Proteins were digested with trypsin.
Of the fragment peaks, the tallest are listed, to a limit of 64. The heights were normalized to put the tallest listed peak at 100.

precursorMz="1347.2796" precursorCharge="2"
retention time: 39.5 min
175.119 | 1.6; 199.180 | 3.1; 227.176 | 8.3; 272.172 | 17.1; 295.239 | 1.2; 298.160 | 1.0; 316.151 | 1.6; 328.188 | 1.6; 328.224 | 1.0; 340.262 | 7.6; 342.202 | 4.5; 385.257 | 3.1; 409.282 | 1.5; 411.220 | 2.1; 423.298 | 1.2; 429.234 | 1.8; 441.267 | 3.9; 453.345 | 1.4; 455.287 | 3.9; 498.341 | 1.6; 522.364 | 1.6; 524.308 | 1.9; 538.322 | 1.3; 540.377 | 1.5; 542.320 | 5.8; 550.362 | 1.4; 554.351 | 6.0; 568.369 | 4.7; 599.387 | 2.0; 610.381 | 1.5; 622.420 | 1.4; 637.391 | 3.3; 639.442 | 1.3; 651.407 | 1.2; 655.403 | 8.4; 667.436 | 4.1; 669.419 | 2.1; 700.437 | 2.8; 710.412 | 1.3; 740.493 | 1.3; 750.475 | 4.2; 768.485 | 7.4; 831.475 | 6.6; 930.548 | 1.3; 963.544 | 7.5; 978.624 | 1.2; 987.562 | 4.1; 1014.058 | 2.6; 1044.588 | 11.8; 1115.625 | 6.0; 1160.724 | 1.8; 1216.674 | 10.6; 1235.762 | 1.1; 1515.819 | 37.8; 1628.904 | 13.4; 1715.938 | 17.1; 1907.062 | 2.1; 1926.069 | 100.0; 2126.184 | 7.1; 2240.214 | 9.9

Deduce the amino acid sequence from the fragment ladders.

With m/z 1347.2796 and charge 2+, the precursor has a neutral mass of 2692.545 Da.

Stepping through the y ions from the C-terminus, beginning from water plus a proton (19.018):
y1 175.119: +156.101 = R
y2 272.172: +97.053 = P
y3 385.257: +113.085 = L/I
y4 498.341: +113.084 = L/I
y5 599.387: +101.046 = T
y6 700.437: +101.050 = T
y7 831.475: +131.038 = M
y8 930.548: +99.073 = V
y9 987.562: +57.014 = G
y10 1044.588: +57.026 = G
y11 1115.625: +71.037 = A
y12 1216.674: +101.049 = T
y? 1515.819: +299.145 = perhaps L/I + W (order unknown)
y? 1628.904: +113.085 = L/I
y? 1715.938: +87.034 = S
y? 1926.069: +210.131 = perhaps L/I + P (order unknown)
y? 2126.184: +200.115 = perhaps L/I + S, or T + V (order unknown)
Gap from the last y ion to MH+: 567.37 = unidentified residues

For the b series, read from the N-terminus and start from a proton (1.007):
b2 227.176: +226.169 = a gap consistent with L/I + L/I
b3 340.262: +113.086 = L/I
b4 453.345: +113.083 = L/I
b5 568.369: +115.024 = D
b6 667.436: +99.067 = V
b7 768.485: +101.049 = T
b9 978.624: +210.139 = perhaps L/I + P (order unknown)
b? 1235.762: +257.138 = perhaps E + K, or R + T (order unknown)

Between the cleavages of b 1235.762 and y 1515.819, by the precursor mass: 57.02 = G
Between the cleavages of b 1235.762 and y 1216.674, by the precursor mass: 242.12 = perhaps E + L/I, or K + N (order unknown)

From these steps alone: (226.169 Da)LLDVT(210.139 Da)SLG(242.12 Da)TAGGVMTTLLPR. I and L are not distinguished.

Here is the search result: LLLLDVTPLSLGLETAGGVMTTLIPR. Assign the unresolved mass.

LL accounts for the 226.169 gap (calc. 226.168).
PL accounts for the 210.139 gap (calc. 210.137).
LE accounts for the 242.12 gap (calc. 242.127).
Total: 2692.545 Da calculated, 2692.545 Da from the precursor.

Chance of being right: 99%
Fragment ions: 175.119 [y1], 272.172 [y2], 385.257 [y3], 498.341 [y4], 599.387 [y5], 700.437 [y6], 831.475 [y7], 930.548 [y8], 987.562 [y9], 1044.588 [y10], 1115.625 [y11], 1216.674 [y12], 1515.819 [y15], 1628.904 [y16], 1715.938 [y17], 1926.069 [y19], 963.544 [y19++], 1014.058 [y20++], 2126.184 [y21], 227.176 [b2], 340.262 [b3], 453.345 [b4], 568.369 [b5], 667.436 [b6], 768.485 [b7], 978.624 [b9], 1235.762 [b12], 550.362 [b5-H2O], 750.475 [b7-H2O], 1160.724 [b11-H2O], 199.180 [a2], 540.377 [a5], 639.442 [a6], 740.493 [a7], 316.151 [DVT internal], 328.188 [LDV internal], 328.224 [TLI internal], 342.202 [LLD internal], 429.234 [LDVT internal], 455.287 [LLLD internal]